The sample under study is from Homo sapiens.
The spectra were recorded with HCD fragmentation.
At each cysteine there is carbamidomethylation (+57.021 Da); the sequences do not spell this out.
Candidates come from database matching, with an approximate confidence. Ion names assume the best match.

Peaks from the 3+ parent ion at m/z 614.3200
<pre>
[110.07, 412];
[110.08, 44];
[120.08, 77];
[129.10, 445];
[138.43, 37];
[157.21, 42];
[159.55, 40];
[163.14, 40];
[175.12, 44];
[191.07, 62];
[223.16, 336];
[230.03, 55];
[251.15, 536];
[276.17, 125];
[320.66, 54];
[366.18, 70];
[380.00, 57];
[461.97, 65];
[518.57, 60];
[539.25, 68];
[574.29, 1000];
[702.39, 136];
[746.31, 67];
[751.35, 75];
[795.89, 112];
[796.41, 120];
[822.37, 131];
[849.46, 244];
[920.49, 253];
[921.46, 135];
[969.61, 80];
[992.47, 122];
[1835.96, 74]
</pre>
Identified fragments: y5 574.29 | b2 251.15 | immonium H 110.07 | a2 223.16 | y8 920.49 | y7 849.46 | y6 702.39 | b9 921.46 | b8 822.37 | internal-FK 276.17 | b10 992.47 | y15^2+ 795.89 | immonium F 120.08 | b7 751.35 | b3 366.18 | y1 175.12
Possible identities:
  HLDQGEAAVAFKPTSNR | 90%
Monoisotopic mass: 1839.9228 Da; Matched intensity: 73%; Bond coverage: 9 of 16; Taxon: Homo sapiens; Precursor neutral mass: 1839.938 Da